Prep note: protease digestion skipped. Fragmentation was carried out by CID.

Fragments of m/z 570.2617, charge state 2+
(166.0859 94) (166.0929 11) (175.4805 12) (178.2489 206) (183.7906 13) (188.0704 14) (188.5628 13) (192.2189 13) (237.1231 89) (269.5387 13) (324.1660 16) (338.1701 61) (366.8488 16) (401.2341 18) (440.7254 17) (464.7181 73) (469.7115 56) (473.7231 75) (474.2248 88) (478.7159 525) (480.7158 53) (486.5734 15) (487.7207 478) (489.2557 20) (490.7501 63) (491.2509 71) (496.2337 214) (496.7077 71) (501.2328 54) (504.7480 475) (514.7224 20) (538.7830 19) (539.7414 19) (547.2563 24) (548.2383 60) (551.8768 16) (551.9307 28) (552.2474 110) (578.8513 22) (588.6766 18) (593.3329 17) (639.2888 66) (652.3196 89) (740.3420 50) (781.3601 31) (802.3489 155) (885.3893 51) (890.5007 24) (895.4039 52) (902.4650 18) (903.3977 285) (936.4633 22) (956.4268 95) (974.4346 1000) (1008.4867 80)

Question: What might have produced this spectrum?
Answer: SVHEWYTAF (0.99)

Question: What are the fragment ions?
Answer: 974.4346 (b8), 478.7159 (b8-H2O++), 487.7207 (b8++), 903.3977 (b7), 802.3489 (b6), 956.4268 (b8-H2O), 166.0859 (y1), 237.1231 (y2), 639.2888 (b5), 338.1701 (y3), 501.2328 (y4), 885.3893 (b7-H2O), 324.1660 (b3)

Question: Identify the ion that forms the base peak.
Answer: The peak at m/z 974.4346 comes from b8, that is, the first 8 residues (SVHEWYTA), charge 1+.

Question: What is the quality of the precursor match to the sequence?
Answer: The calculated value is m/z 570.2615, and the resulting error is +0.4 ppm.

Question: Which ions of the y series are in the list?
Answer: y1, y2, y3 and y4.